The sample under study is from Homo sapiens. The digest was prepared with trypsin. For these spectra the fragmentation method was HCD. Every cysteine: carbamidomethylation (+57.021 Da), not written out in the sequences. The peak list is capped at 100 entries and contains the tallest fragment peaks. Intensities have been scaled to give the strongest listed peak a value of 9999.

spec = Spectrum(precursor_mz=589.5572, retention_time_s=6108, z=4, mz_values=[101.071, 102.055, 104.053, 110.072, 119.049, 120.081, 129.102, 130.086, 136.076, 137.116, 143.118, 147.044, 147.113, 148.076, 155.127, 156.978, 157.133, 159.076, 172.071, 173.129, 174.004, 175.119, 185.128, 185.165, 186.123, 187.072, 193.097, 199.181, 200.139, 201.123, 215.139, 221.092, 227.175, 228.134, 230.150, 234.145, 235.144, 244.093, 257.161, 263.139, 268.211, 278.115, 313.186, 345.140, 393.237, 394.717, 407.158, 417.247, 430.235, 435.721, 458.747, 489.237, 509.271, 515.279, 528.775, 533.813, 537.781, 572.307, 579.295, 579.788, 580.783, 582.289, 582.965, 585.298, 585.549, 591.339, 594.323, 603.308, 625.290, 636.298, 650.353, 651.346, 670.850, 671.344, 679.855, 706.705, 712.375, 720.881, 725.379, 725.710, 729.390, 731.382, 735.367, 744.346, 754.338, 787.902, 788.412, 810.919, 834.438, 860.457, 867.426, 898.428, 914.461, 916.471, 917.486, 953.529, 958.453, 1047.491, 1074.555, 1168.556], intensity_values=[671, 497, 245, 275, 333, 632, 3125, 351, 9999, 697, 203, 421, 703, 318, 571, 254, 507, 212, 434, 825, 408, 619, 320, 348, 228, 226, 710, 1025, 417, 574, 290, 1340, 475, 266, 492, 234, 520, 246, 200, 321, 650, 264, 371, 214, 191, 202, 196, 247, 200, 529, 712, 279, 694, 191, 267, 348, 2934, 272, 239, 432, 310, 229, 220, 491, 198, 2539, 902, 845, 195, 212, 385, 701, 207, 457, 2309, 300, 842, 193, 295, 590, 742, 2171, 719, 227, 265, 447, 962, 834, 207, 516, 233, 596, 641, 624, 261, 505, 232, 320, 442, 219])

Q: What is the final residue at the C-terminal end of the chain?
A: R = arginine.

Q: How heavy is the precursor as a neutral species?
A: The m/z less the proton mass (1.00728), all multiplied by 4, is 2354.200 Da.

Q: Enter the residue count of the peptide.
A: It has 23 residues.

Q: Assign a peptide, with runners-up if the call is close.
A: YGGETKVYVGNLGTGAGKGELER [confident]

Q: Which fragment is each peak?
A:
m/z 175.119: y1
m/z 417.247: y3
m/z 603.308: y5
m/z 394.717: y7++
m/z 430.235: y8++
m/z 458.747: y9++
m/z 509.271: y10++
m/z 1074.555: y11
m/z 537.781: y11++
m/z 594.323: y12++
m/z 651.346: y13++
m/z 679.855: y14++
m/z 729.390: y15++
m/z 810.919: y16++
m/z 860.457: y17++
m/z 650.353: y19+++
m/z 712.375: y21+++
m/z 731.382: y22+++
m/z 221.092: b2
m/z 278.115: b3
m/z 407.158: b4
m/z 636.298: b6
m/z 735.367: b7
m/z 898.428: b8
m/z 1168.556: b11
m/z 528.775: y11-H2O++
m/z 670.850: y14-H2O++
m/z 671.344: y14-NH3++
m/z 720.881: y15-NH3++
m/z 193.097: a2
m/z 585.298: parent-NH3++++
m/z 159.076: internal-GT
m/z 172.071: internal-GN
m/z 186.123: internal-GK
m/z 187.072: internal-GE
m/z 200.139: internal-NL-CO
m/z 228.134: internal-NL
m/z 230.150: internal-TK
m/z 235.144: internal-VY-CO
m/z 244.093: internal-GGE
m/z 257.161: internal-AGK
m/z 263.139: internal-VY
m/z 345.140: internal-GGET
m/z 102.055: imm. E
m/z 136.076: imm. Y
m/z 585.549: parent-NH3++++ M+1